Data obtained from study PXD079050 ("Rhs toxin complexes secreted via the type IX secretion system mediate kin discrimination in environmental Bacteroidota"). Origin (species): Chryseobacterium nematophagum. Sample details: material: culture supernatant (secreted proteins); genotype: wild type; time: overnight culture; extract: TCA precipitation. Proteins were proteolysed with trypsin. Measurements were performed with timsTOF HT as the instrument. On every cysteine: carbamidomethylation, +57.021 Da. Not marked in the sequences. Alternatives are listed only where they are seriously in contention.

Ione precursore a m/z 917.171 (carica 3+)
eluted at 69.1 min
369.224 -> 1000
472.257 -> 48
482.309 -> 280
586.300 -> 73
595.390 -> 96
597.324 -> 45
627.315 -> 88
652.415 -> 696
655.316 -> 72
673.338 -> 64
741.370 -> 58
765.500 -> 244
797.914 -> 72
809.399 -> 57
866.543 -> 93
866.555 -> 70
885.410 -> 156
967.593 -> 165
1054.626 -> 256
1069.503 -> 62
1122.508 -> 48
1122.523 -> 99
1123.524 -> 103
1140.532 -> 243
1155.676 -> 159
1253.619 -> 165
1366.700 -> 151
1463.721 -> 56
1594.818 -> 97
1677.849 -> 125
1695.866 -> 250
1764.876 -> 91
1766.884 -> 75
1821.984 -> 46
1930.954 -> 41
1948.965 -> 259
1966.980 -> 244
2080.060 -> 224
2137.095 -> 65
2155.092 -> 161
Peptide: IGMGINSPDPSAILDLTSTTLGLLPPR
Reliability: 99%
Matched intensity: 87%
Protein match: Fibrobacter succinogenes major paralogous domain-containing protein (D1632_06130, A0A3M7LB12)
Protein positions: 143-169
Measured neutral mass: 2748.491 Da
Peak annotations:
369.224 -> 1000 y3
472.257 -> 48 b5
482.309 -> 280 y4
586.300 -> 73 b6
595.390 -> 96 y5
597.324 -> 45 int. PSAILD
627.315 -> 88 ?
652.415 -> 696 y6
655.316 -> 72 b7-18
673.338 -> 64 b7
741.370 -> 58 ?
765.500 -> 244 y7
797.914 -> 72 ?
809.399 -> 57 ?
866.543 -> 93 y8
866.555 -> 70 ?
885.410 -> 156 b9
967.593 -> 165 y9
1054.626 -> 256 y10
1069.503 -> 62 b11
1122.508 -> 48 ?
1122.523 -> 99 b12-18
1123.524 -> 103 b12-17
1140.532 -> 243 b12
1155.676 -> 159 y11
1253.619 -> 165 b13
1366.700 -> 151 b14
1463.721 -> 56 b15-18
1594.818 -> 97 b16
1677.849 -> 125 b17-18
1695.866 -> 250 b17
1764.876 -> 91 b18-18
1766.884 -> 75 ?
1821.984 -> 46 ?
1930.954 -> 41 ?
1948.965 -> 259 ?
1966.980 -> 244 b20-18
2080.060 -> 224 b21-18
2137.095 -> 65 b22-18
2155.092 -> 161 b22